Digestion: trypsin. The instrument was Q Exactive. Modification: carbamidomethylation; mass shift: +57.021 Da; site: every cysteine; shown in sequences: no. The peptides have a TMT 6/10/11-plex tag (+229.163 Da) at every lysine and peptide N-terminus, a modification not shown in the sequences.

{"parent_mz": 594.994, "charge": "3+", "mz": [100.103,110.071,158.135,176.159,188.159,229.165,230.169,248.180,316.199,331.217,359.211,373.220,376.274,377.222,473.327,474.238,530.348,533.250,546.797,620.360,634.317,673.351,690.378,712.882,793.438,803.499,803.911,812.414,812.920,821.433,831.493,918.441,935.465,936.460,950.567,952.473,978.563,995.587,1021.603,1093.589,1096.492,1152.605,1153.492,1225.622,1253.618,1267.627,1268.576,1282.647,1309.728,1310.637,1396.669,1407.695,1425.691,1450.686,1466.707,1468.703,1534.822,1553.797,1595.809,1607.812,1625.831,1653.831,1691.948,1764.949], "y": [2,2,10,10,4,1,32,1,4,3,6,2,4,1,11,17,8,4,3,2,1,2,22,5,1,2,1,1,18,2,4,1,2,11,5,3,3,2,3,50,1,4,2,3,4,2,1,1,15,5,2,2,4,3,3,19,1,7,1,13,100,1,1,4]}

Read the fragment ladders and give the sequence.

The precursor at m/z 594.994, charge 3+, has a neutral mass of 1781.960 Da.

For the y series, read from the C-terminus and start from water plus a proton (19.018):
y1 376.274: +357.256 = K(+229.16)
y2 473.327: +97.053 = P
y3 530.348: +57.021 = G
y4 690.378: +160.030 = C(+57.02)
y6 952.473: +262.095 = perhaps D + F, or M + M (order unknown)
y7 1309.728: +357.255 = K(+229.16)
Gap from the last y ion to MH+: 473.24 = perhaps D + E, or M(+15.99) + P, after taking off the terminal +229.16 (order unknown)

b ions, from the N-terminus, starting at a proton (1.007):
b1 359.211: +358.204 = E with the terminal +229.16
b2 474.238: +115.027 = D
b3 831.493: +357.255 = K(+229.16)
b4 978.563: +147.070 = F
b5 1093.589: +115.026 = D
b6 1253.618: +160.029 = C(+57.02)
b7 1310.637: +57.019 = G
b8 1407.695: +97.058 = P
Gap between the last b ion and the whole peptide (MH+, less water): 357.26 = K(+229.16)

Spectrum assigned to EDKFDCGPK (calc. 1781.959 Da).

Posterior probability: 0.99
What each peak is:
230.169: tag ion
331.217: a1
359.211: b1
376.274: y1
473.327: y2
474.238: b2
530.348: y3
620.360: internal-DKF
673.351: y4-NH3
690.378: y4
712.882: y8 2+
803.499: a3
831.493: b3
950.567: a4
952.473: y6
978.563: b4
1093.589: b5
1225.622: a6
1253.618: b6
1282.647: a7
1309.728: y7
1310.637: b7
1407.695: b8